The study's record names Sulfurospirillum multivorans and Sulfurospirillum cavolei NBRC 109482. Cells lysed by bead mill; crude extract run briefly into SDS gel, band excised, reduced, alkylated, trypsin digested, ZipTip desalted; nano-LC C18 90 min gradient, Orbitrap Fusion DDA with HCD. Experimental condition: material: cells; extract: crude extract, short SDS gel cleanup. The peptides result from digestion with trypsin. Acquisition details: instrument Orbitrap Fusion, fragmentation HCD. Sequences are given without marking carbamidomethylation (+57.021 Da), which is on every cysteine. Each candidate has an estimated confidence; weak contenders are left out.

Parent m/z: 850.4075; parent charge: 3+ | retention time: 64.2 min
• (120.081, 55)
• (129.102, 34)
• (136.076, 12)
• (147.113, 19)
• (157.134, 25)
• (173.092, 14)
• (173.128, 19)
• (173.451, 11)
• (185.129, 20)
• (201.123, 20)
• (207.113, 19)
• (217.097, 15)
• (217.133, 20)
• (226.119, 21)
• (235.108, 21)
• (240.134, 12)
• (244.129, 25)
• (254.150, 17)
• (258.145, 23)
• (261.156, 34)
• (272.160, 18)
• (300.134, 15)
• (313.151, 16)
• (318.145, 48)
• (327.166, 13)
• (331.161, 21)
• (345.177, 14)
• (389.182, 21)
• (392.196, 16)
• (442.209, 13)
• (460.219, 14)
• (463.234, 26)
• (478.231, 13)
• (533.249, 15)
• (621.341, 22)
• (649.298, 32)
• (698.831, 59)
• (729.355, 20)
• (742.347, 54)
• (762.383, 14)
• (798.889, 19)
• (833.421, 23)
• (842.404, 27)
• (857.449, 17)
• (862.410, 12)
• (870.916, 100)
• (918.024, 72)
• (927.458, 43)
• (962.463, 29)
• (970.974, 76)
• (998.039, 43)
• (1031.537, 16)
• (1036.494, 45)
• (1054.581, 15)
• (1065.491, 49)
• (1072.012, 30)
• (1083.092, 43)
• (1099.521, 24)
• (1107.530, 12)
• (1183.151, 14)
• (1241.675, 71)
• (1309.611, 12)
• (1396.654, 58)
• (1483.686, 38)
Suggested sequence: FSTAAMSLGSISPEAHEALGEAMNK 0.99
Calculated monoisotopic mass: 2548.1938 Da
Bond coverage: 20 of 24
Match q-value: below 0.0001
Source protein: Glutamate synthase [NADPH] large chain (gltB, A0AA86DZ09)
Position in protein: 863-887
Organism: Sulfurospirillum multivorans
Observed mass: 2548.201 Da
Order taken from the database: F1-S2, P13-A15, G20-E21
Identified fragments: {"y17(2+)": 870.92, "y19(2+)": 970.97, "y13(2+)": 698.83, "y13": 1396.65, "F immonium": 120.08, "y14(2+)": 742.35, "b3-18": 318.15, "y20(2+)": 1036.49, "y18(2+)": 927.46, "y14": 1483.69, "y2": 261.16, "y1-18": 129.10, "y6": 649.30, "y21(2+)": 1072.01, "y9": 962.46, "y16(2+)": 842.40, "y4": 463.23, "y2-17": 244.13, "internal AL-28": 157.13, "y10": 1099.52, "internal SLG": 258.15, "y8": 833.42, "internal STAA": 331.16, "b2": 235.11, "b4-18": 389.18, "internal AL": 185.13, "internal SL": 201.12, "a2": 207.11, "y1": 147.11, "internal SL-28": 173.13, "y15(2+)": 798.89, "y3": 392.20, "b2-18": 217.10, "y7": 762.38, "internal SLGS": 345.18, "internal TA": 173.09, "b5-18": 460.22, "b5": 478.23, "y17-17(2+)": 862.41, "y22(2+)": 1107.53, "internal SLG-18": 240.13}